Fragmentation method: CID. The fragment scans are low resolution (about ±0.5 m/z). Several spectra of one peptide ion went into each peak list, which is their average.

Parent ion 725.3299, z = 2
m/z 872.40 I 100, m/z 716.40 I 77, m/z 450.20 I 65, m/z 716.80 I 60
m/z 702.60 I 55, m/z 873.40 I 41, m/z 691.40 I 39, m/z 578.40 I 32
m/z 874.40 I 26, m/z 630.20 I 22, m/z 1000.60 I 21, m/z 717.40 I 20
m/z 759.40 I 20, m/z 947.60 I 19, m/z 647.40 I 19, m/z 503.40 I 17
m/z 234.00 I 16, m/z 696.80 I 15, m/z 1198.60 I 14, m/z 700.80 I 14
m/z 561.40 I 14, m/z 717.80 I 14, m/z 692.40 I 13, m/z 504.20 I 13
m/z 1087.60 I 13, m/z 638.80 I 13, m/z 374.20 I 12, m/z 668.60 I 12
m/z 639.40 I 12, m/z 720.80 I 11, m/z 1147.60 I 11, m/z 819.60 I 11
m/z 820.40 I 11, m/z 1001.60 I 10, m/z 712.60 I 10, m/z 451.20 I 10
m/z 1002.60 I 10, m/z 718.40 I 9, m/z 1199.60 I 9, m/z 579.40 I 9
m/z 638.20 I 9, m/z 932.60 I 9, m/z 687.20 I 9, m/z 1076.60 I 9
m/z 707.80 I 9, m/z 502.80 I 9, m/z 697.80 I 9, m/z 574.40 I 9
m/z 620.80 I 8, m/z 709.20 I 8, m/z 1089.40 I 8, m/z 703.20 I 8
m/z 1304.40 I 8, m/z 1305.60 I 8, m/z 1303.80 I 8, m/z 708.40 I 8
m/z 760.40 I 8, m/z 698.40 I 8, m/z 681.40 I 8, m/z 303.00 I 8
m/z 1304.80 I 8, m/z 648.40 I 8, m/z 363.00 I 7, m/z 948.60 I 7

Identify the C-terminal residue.
Lysine (K).

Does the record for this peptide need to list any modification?
Yes, it bears acetylation on the N-terminus.

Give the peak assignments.
234.00 y(2) | 450.20 y(4) | 578.40 y(5) | 691.40 y(6) | 819.60 y(7) | 947.60 y(8) | 1076.60 y(9) | 1147.60 y(10) | 574.40 y(10)^2+ | 303.00 b(2) | 374.20 b(3) | 503.40 b(4) | 759.40 b(6) | 872.40 b(7) | 1000.60 b(8) | 1087.60 b(9) | 1303.80 b(11) | 561.40 y(5)-NH3 | 1198.60 b(10)-H2O | 716.40 p-H2O^2+ | 451.20 y(4) isotope | 579.40 y(5) isotope | 692.40 y(6) isotope | 760.40 b(6) isotope | 873.40 b(7) isotope | 948.60 y(8) isotope | 1001.60 b(8) isotope

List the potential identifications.
(ac)-MEAEQQIQSESK
How sure: secure
Other contenders: n/a

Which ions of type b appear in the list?
b2, b3, b4, b6, b7, b8, b9 and b11.

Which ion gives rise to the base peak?
m/z 872.40 is b(7): the first 7 residues (MEAEQQI), charge 1+.

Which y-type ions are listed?
y2, y4, y5, y6, y7, y8, y9 and y10.